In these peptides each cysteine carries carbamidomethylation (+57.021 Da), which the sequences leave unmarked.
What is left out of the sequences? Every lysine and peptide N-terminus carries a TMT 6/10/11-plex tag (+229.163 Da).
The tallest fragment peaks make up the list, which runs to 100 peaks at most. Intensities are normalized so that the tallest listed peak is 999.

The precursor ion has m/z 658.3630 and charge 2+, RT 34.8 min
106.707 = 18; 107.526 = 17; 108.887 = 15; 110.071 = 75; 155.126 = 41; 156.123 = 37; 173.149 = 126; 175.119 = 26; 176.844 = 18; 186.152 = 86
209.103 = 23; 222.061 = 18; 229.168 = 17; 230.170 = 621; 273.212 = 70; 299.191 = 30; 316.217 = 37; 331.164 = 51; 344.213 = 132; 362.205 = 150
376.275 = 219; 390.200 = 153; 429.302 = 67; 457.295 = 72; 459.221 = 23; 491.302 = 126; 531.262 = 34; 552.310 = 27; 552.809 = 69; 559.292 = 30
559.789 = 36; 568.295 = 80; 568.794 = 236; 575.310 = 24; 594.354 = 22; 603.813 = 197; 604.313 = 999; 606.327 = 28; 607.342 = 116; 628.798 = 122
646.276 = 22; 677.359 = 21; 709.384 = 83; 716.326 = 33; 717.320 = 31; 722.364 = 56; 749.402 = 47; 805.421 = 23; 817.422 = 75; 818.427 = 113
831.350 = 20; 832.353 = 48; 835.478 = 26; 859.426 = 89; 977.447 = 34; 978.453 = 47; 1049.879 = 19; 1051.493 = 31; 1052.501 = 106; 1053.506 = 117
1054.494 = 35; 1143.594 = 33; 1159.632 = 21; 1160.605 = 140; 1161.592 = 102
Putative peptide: NIHDCAK
Estimated confidence: confident, 98%
Other possibilities: none
Molecular formula: C50[13C]8H96N14[15N]2O16S
Calculated monoisotopic mass: 1314.7120 Da
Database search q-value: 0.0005
Protein: Complement component C8 beta chain (C8B, F1N102)
Location: 374-380
Taxon: Bos taurus
Order taken from the database: C5-A6
Peak identities: 230.170: tag ion, 376.275: y1, 344.213: b1, 607.342: y3, 859.426: y5, 709.384: b4, 110.071: imm. H, 457.295: b2, 429.302: a2, 722.364: y4, 316.217: a1, 594.354: b3

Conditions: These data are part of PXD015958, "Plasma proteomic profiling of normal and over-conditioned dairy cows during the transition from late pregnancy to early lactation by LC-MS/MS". The origin of the sample is Bos taurus. Cleaved with trypsin. What were the spectra measured on? Q Exactive Plus.